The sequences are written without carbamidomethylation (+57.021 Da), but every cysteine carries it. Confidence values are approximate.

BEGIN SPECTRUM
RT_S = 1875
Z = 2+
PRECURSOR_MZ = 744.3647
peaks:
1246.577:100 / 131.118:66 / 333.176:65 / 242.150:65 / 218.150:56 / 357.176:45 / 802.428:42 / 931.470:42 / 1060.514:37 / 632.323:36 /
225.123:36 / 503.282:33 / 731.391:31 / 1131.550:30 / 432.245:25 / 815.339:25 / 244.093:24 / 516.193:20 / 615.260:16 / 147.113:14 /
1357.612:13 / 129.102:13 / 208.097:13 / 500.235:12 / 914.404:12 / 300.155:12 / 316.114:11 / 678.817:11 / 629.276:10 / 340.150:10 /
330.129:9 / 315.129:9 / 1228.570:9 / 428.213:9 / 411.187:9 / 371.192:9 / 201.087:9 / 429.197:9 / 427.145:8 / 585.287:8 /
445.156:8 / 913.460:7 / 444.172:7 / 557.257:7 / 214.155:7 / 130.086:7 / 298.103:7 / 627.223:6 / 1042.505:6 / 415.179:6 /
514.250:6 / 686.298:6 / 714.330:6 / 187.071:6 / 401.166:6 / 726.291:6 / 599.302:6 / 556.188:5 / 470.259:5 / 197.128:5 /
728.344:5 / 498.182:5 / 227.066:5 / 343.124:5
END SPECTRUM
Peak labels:
147.113	y(1) +K
218.150	y(2) +A
333.176	y(3) +N(+0.98)
432.245	y(4) +V
503.282	y(5) +A
632.323	y(6) +E
731.391	y(7) +V
802.428	y(8) +A
931.470	y(9) +E
1060.514	y(10) +E
1131.550	y(11) +A
1246.577	y(12) +D
242.150	b(2) +LQ
357.176	b(3) +D
428.213	b(4) +A
557.257	b(5) +E
686.298	b(6) +E
129.102	y(1)-H2O
130.086	y(1)-NH3
913.460	y(9)-H2O
1042.505	y(10)-H2O
1228.570	y(12)-H2O
1357.612	y(13)-NH3
678.817	y(13)-H2O²⁺
225.123	b(2)-NH3
340.150	b(3)-NH3
411.187	b(4)-NH3
214.155	a(2)
187.071	DA internal
201.087	AE internal
244.093	QD internal
298.103	DAE-H2O internal
300.155	EAV internal
315.129	QDA internal
316.114	DAE internal
330.129	AEE internal
371.192	AVEA internal
401.166	AEEA internal
415.179	EAVN(+0.98) internal
429.197	EEAV internal
444.172	QDAE internal
445.156	DAEE internal
Sequence: LQDAEEAVEAVN(+0.98)AK (prob. 99%)
Monoisotopic mass: 1486.7151 Da; Precursor error: -0.2 ppm; Intensity explained: 78%; Bond coverage: 12 of 13; Taxon: Homo sapiens; Measured neutral mass: 1486.715 Da

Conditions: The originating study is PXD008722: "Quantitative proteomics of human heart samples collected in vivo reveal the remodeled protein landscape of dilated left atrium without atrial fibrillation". Sample from Homo sapiens. Sample conditions: material: right atrium biopsy; clinical group: mitral valve regurgitation; fraction: 12. Cleavage enzyme: trypsin. Tandem mass spectra were obtained on Q Exactive by means of HCD fragmentation.